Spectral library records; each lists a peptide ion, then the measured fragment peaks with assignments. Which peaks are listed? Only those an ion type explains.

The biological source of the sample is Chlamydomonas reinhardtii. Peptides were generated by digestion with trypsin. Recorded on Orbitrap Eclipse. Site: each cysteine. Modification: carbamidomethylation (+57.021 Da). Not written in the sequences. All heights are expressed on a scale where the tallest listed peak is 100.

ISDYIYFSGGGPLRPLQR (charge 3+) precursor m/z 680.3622
173.13 : 14% = a2; 175.12 : 7% = y1; 201.12 : 10% = b2; 249.16 : 5% = YI-CO internal; 251.10 : 7% = DY-CO internal; 277.15 : 5% = YI internal; 279.10 : 5% = DY internal; 298.14 : 6% = b3-H2O;
316.15 : 19% = b3; 366.13 : 10% = SDY internal; 392.18 : 4% = DYI internal; 451.22 : 11% = a4; 461.20 : 4% = b4-H2O; 479.21 : 20% = b4; 513.31 : 5% = y4; 525.81 : 10% = y10++;
564.30 : 5% = a5; 569.33 : 19% = y11++; 592.30 : 10% = b5; 642.86 : 40% = y12++; 724.39 : 94% = y13++; 724.90 : 100% = y13++ isotope; 780.94 : 56% = y14++; 862.47 : 26% = y15++;
919.98 : 40% = y16++; 954.49 : 5% = y17-H2O++; 963.50 : 42% = y17++; 1120.62 : 5% = y11-NH3
Chance of being right: 99%

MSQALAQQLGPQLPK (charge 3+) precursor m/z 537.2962
185.13 : 11% = AL internal; 191.09 : 8% = a2; 200.10 : 10% = QA internal; 226.15 : 12% = y2-H2O; 244.17 : 48% = y2; 283.14 : 9% = GPQ internal; 291.68 : 17% = y5++; 339.20 : 10% = PQL internal;
357.25 : 16% = y3; 396.22 : 21% = QLGP internal; 418.18 : 32% = b4; 513.25 : 10% = b5-H2O; 531.26 : 38% = b5; 582.36 : 45% = y5; 584.29 : 11% = b6-H2O; 602.30 : 20% = b6;
639.38 : 100% = y6; 752.47 : 38% = y7; 858.41 : 19% = b8; 863.50 : 12% = y8-NH3; 880.52 : 22% = y8
Chance of being right: 99%

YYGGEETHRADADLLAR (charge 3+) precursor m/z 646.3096
175.12 : 3% = y1; 299.14 : 34% = a2; 327.13 : 7% = b2; 384.16 : 2% = b3; 472.32 : 5% = y4; 518.59 : 1% = y14+++; 537.60 : 4% = y15+++; 569.31 : 3% = y10++;
591.96 : 6% = y16+++; 619.83 : 4% = y11++; 640.27 : 4% = b11++; 640.64 : 5% = prec-NH3+++; 658.39 : 4% = y6; 684.35 : 7% = y12++; 773.42 : 2% = y7; 777.39 : 9% = y14++;
797.39 : 3% = y15-NH3++; 805.90 : 100% = y15++; 887.43 : 24% = y16++
Chance of being right: 99%

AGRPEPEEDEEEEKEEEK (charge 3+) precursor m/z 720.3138
245.08 : 35% = ED internal; 258.14 : 47% = y2-H2O; 276.15 : 36% = y2; 387.19 : 48% = y3-H2O; 511.26 : 47% = b5; 516.23 : 53% = y4-H2O; 555.74 : 44% = b10++; 662.34 : 53% = y5;
714.31 : 67% = prec-H2O+++; 737.36 : 83% = b7; 866.40 : 64% = b8; 877.87 : 44% = b15++; 920.42 : 70% = y7; 942.39 : 51% = b16++; 981.43 : 100% = b9
Chance of being right: 99%

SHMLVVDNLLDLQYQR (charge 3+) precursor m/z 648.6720
175.12 : 12% = y1; 201.12 : 5% = LD-CO internal; 215.10 : 3% = VD internal; 225.10 : 9% = b2; 229.12 : 6% = LD internal; 230.08 : 6% = DN internal; 242.15 : 2% = LQ internal; 286.15 : 2% = y2-NH3;
292.13 : 2% = QY internal; 303.18 : 9% = y2; 329.15 : 5% = VDN internal; 342.20 : 2% = LLD internal; 354.19 : 3% = y5++; 356.14 : 13% = b3; 448.72 : 6% = b8++; 466.24 : 29% = y3;
468.25 : 7% = y7++; 469.22 : 15% = b4; 505.26 : 17% = b9++; 540.30 : 4% = a5; 550.28 : 2% = b5-H2O; 561.80 : 3% = b10++; 568.29 : 31% = b5; 576.29 : 2% = y4-H2O;
577.27 : 4% = y4-NH3; 594.30 : 33% = y4; 619.32 : 8% = b11++; 643.00 : 3% = prec-NH3+++; 667.36 : 17% = b6; 707.38 : 37% = y5; 782.39 : 17% = b7; 804.40 : 3% = y6-H2O;
805.38 : 6% = y6-NH3; 822.41 : 100% = y6; 868.43 : 3% = a8; 878.42 : 2% = b8-H2O; 879.40 : 2% = b8-NH3; 896.43 : 50% = b8; 917.48 : 2% = y7-H2O; 918.47 : 3% = y7-NH3;
935.49 : 56% = y7; 981.52 : 3% = a9; 991.50 : 3% = b9-H2O; 992.49 : 3% = b9-NH3; 1009.51 : 35% = b9; 1048.58 : 2% = y8; 1122.60 : 3% = b10; 1237.62 : 8% = b11
Chance of being right: 99%